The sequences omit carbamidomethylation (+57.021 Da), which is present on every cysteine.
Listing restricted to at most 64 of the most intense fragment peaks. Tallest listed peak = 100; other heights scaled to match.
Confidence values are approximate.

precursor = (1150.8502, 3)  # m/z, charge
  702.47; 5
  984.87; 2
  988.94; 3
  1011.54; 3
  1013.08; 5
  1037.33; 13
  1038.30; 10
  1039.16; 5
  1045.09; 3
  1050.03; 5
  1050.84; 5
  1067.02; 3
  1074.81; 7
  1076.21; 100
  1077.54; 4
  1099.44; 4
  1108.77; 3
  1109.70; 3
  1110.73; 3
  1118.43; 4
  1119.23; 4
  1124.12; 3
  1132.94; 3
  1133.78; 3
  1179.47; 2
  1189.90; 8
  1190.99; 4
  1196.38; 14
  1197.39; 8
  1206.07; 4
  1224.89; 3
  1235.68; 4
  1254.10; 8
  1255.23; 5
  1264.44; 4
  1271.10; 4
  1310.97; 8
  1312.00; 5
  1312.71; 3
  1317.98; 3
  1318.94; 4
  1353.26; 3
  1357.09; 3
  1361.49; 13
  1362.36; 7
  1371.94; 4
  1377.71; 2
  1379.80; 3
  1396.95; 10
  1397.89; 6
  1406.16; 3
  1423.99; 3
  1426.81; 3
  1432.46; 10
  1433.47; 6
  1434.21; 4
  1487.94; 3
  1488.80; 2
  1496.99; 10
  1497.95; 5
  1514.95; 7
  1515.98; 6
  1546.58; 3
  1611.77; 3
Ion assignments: y10 at 1235.68, y13 at 1611.77, y22^2+ at 1189.90, y26^2+ at 1361.49, y27^2+ at 1396.95, y28^2+ at 1432.46, y29^2+ at 1496.99
Assignment: TEEVEAATNGAAASNGHASANMMQFDELSDIIR
Probability: 90%
Modifications: none
Monoisotopic mass: 3449.5464 Da
Protein match: Biotin carboxyl carrier protein of acetyl-CoA carboxylase (CHLRE_17g715250v5, A8JDA7)
Position in protein: 35-67
Species: Chlamydomonas reinhardtii
Precursor neutral mass: 3449.529 Da
Residues the ladder does not order: T1-V4, T8-A11, A12-A20, N21-M23, Q24-R33

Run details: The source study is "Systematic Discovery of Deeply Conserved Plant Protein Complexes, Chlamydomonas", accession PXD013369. This sample is of Chlamydomonas reinhardtii origin. Recorded for this sample: run type: fraction series; strain: UTEX 2337 (cell wall-less); material: whole cells; extract: nuclear extract (CelLytic PN kit); method: size exclusion fractionation (BioSep-SEC-s4000), Orbitrap Fusion; fraction: 34. The protein sample was treated with trypsin for digestion. Expect fragment mass errors of up to 0.5 m/z.